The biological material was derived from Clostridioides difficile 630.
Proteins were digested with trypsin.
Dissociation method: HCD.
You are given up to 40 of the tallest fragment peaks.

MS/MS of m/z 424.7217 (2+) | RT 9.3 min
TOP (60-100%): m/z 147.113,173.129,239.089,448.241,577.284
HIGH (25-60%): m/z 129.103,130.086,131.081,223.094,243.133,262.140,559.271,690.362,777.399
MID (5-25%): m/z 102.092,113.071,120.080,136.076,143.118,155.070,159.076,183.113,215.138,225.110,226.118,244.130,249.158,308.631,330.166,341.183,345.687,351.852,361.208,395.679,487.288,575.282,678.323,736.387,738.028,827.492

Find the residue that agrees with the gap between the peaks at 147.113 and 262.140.
The step is 115.027; aspartate (D) has residue mass 115.027 and matches it.

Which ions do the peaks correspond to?
129.10 y1-H2O, 130.09 y1-NH3, 131.08 a2, 147.11 y1, 159.08 b2, 215.14 int(IE-CO), 243.13 int(IE), 244.13 y2-H2O, 262.14 y2, 330.17 int(SIE), 345.69 y6^2, 361.21 y3, 448.24 y4, 559.27 y5-H2O, 577.28 y5, 690.36 y6, 777.40 y7

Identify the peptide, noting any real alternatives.
ASIESVDK
Estimated confidence: almost certain

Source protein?
ABC-type transport system,cystine/aminoacid-family permease (CD630_21760, Q185W3), residues 113 to 120.

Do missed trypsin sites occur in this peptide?
None present.